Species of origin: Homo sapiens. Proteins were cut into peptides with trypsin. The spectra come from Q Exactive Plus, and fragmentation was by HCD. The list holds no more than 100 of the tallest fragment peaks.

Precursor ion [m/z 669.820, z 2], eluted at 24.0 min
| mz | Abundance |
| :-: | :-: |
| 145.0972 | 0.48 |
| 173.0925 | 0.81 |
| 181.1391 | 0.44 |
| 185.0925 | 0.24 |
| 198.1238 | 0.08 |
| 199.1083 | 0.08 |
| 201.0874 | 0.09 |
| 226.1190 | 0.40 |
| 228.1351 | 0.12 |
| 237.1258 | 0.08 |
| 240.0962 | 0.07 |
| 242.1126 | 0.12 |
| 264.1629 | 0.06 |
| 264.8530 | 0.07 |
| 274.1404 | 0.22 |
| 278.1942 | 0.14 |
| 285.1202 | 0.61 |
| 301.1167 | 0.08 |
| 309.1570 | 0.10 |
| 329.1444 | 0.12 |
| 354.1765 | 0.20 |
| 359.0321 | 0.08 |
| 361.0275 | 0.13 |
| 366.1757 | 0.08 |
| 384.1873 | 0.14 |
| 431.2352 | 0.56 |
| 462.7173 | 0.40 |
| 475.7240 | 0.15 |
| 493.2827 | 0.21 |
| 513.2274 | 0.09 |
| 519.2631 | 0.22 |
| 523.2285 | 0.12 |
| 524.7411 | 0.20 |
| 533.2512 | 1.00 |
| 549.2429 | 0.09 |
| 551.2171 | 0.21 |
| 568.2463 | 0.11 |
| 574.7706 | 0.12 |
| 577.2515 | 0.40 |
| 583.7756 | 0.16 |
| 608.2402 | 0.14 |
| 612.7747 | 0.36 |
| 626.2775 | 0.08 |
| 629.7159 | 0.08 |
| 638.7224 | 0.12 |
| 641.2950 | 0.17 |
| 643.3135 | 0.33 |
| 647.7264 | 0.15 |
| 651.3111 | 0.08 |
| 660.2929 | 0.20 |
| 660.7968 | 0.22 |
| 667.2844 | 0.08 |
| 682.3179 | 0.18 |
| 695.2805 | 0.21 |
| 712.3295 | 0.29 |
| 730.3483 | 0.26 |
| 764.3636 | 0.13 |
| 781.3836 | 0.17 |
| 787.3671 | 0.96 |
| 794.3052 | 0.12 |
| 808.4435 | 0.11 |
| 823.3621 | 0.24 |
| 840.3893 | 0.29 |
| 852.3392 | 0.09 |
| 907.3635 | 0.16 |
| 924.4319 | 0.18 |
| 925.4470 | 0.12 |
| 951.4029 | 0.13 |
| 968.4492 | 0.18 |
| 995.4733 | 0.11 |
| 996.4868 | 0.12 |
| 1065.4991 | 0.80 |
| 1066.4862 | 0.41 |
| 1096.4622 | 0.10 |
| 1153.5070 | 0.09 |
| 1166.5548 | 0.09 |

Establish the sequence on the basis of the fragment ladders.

The 2+ precursor ion, m/z 669.820, has neutral mass 1337.625 Da.

We read the y series from the C-terminus, starting from water plus a proton (19.018):
y2 285.1202: +266.1024 = a mass that would fit E + H
y3 384.1873: +99.0671 = V
y4 513.2274: +129.0401 = E
y5 641.2950: +128.0676 = Q
y6 712.3295: +71.0345 = A
y7 840.3893: +128.0598 = Q
y8 968.4492: +128.0599 = Q
y9 1065.4991: +97.0499 = P
y10 1166.5548: +101.0557 = T
The whole peptide (MH+) lies 172.08 above the last y ion, matching a mass that would fit A + T

Take a proton (1.007) as the start and read the b series from the N-terminus:
b2 173.0925: +172.0852 = a mass that would fit A + T
b3 274.1404: +101.0479 = T

From these steps alone: [172.0852]TPQQAQEV[266.1024].

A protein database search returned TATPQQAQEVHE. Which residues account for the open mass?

172.0852 = TA (calculated 172.085)
266.1024 = HE (calculated 266.102)
Its calculated mass is 1337.621 Da, and the precursor gives 1337.625.

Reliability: high, 99%
Assignments: 533.2512: y9²⁺ | 173.0925: b2 | 1065.4991: y9 | 285.1202: y2 | 145.0972: a2 | 840.3893: y7 | 712.3295: y6 | 823.3621: y7-NH3 | 274.1404: b3 | 524.7411: y9-NH3²⁺ | 354.1765: internal-PQQ | 968.4492: y8 | 682.3179: internal-PQQAQE | 641.2950: y5 | 583.7756: y10²⁺ | 475.7240: y8-H2O²⁺ | 384.1873: y3 | 951.4029: y8-NH3 | 574.7706: y10-H2O²⁺ | 329.1444: internal-AQE | 513.2274: y4 | 1166.5548: y10 | 366.1757: y3-H2O